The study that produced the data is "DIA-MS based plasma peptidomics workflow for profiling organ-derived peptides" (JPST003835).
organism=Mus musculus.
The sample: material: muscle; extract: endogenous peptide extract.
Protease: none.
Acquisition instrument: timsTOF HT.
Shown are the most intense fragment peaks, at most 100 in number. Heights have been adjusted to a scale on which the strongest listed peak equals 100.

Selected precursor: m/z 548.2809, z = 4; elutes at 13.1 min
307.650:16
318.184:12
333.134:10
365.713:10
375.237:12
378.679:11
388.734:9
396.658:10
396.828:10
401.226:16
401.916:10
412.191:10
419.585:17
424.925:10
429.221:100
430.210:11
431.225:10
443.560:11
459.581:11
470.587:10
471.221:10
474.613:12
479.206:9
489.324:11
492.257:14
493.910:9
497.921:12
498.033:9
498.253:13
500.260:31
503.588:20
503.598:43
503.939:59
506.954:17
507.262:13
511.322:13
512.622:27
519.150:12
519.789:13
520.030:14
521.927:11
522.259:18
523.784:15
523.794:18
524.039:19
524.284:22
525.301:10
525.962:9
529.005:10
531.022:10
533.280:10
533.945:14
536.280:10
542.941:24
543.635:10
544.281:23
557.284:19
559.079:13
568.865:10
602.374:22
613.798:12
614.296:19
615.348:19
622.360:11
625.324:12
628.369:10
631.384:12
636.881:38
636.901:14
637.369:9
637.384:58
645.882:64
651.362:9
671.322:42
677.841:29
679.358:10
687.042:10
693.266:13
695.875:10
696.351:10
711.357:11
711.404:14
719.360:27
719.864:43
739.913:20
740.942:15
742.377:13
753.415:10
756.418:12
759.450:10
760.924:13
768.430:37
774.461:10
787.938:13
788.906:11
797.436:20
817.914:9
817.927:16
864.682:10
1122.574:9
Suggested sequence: TNQRNPRTPSAGWTFEKLS
Posterior probability: 0.60
Observed mass: 2189.094 Da
Labelled peaks: 788.906 y14^2, 500.260 b4, 614.296 b5, 307.650 b5^2, 711.357 b6, 533.280 b9^2, 524.284 b9-H2O^2